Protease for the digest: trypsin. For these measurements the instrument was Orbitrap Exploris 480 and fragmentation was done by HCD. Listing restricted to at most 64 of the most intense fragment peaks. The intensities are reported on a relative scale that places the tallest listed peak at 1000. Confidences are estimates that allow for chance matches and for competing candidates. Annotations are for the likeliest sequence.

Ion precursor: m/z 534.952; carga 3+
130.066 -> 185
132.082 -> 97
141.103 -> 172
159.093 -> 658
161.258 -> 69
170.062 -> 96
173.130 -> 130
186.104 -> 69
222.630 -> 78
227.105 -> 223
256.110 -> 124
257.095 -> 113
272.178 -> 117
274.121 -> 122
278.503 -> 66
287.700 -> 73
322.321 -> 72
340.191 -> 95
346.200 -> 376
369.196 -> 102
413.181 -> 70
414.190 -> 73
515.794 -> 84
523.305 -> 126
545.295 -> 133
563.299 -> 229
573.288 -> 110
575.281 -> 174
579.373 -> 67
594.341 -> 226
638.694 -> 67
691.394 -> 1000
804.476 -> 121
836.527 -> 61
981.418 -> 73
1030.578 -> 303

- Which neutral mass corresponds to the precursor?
  Applying (m/z − 1.00728) × 3 yields 1601.834 Da.

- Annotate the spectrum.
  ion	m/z
y4	523.305
y5 +A	594.341
y6 +P	691.394
y6(2+)	346.200
y7 +L	804.476
y9 +PE	1030.578
y9(2+)	515.794
b2 +WS	274.121
b4 +IW	573.288
b2-H2O	256.110
b3-H2O	369.196
a4	545.295
int(PE)	227.105
int(PEL)	340.191
Imm-W	159.093

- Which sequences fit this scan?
  - WSIWPELPAYGRK (prob. 99%)

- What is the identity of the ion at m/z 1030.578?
  That peak, m/z 1030.578, is y9: the last 9 residues (PELPAYGRK), charge 1+.

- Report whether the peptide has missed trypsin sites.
  The count is 1, after R12.